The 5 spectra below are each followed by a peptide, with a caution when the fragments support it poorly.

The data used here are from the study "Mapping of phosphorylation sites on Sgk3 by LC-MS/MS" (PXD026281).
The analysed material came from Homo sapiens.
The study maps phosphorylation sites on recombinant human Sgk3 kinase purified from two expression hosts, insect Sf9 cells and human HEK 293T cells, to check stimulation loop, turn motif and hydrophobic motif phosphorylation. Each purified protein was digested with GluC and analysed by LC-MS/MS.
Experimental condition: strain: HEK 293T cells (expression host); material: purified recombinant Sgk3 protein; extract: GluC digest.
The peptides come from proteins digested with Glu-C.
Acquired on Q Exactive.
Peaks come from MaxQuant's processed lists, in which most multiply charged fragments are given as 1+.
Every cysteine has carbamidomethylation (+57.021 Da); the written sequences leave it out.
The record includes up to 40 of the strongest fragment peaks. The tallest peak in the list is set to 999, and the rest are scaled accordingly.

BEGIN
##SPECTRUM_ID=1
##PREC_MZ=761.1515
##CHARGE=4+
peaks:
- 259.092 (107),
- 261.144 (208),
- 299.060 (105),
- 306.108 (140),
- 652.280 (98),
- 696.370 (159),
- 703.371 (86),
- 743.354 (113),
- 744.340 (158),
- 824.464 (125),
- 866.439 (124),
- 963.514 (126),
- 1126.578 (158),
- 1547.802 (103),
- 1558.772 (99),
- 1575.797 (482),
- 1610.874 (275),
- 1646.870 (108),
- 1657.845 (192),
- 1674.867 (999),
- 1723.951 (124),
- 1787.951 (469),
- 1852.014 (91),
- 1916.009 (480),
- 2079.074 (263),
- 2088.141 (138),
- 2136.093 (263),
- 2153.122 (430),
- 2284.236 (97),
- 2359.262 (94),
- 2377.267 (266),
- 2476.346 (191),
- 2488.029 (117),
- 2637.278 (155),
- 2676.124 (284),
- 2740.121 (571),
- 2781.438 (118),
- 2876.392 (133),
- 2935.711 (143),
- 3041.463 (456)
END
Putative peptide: unidentified

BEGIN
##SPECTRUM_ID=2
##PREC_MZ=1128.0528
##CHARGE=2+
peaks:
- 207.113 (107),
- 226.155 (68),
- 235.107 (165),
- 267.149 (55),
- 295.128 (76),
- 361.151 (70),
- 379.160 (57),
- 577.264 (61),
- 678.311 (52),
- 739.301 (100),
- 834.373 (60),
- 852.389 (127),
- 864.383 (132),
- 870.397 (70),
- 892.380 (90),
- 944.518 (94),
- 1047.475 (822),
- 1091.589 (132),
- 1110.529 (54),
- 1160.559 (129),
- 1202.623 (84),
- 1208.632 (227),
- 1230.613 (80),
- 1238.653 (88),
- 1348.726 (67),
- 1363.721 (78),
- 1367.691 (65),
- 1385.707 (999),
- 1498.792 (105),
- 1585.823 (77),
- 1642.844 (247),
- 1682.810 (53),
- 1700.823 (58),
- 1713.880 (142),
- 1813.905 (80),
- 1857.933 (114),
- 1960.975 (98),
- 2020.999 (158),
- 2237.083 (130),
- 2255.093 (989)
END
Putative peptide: no reliable match

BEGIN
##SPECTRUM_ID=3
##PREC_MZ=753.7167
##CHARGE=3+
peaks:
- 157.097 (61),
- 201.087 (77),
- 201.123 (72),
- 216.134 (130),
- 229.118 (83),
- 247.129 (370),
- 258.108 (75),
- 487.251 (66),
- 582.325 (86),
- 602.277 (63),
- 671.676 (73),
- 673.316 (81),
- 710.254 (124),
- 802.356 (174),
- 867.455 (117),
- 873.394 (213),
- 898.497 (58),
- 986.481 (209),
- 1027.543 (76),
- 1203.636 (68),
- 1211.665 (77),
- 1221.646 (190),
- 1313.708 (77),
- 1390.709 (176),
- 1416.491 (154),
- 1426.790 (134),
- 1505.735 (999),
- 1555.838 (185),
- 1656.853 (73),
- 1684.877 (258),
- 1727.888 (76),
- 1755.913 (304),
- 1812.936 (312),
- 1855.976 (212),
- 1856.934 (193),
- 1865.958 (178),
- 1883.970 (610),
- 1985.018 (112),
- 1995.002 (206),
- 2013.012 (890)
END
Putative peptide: no reliable match

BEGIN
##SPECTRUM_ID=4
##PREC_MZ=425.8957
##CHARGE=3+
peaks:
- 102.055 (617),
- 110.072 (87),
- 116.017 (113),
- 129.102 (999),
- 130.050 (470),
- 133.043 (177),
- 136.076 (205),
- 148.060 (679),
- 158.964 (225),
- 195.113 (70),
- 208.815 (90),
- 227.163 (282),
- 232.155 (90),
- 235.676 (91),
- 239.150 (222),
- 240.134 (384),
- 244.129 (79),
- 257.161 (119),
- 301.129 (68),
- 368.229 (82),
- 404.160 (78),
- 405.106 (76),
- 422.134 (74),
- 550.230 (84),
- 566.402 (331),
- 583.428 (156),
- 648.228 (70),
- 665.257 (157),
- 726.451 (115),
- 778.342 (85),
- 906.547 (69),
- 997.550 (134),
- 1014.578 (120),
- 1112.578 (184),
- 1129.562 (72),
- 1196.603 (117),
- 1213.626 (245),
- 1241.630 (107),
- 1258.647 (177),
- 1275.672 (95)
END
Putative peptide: KQKILDKCNE [near certain]
Theoretical neutral mass: 1274.6653 Da; Species: Homo sapiens; Termini: one end was not made by the enzyme; Residues the ladder does not order: K1-Q2, K3-I4
Annotation:
Imm-E 102.055
y1-H2O 130.050
Imm-C(cam) 133.043
y1 148.060
b2-H2O 239.150
b2-NH3 240.134
b2 257.161
b3-NH3 368.229
int(DKC) 404.160
y3-NH3 405.106
y3 422.134
y4 550.230
y5-NH3 648.228
y5 665.257
b6 726.451
y6 778.342
b8-NH3 997.550
b8 1014.578
y9-H2O 1129.562
prec 1275.672

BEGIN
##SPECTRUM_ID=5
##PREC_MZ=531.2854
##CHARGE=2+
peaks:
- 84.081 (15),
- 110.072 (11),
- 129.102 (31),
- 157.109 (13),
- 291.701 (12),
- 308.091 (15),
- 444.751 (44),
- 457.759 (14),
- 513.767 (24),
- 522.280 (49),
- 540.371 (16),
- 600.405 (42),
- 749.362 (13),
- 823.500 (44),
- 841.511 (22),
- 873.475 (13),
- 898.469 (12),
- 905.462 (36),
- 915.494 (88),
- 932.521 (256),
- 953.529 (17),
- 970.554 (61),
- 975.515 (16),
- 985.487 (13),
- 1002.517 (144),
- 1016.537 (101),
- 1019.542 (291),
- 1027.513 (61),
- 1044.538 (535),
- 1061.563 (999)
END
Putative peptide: RRLRTACE [very likely]
Theoretical neutral mass: 1060.5560 Da; Termini: one end was not made by the enzyme; Residues the ladder does not order: L3-R4, T5-A6
Annotation:
b4(2+) 291.701
y2 308.091
b7(2+) 457.759
prec-H2O(2+) 522.280
y6 749.362
y7 905.462
prec 1061.563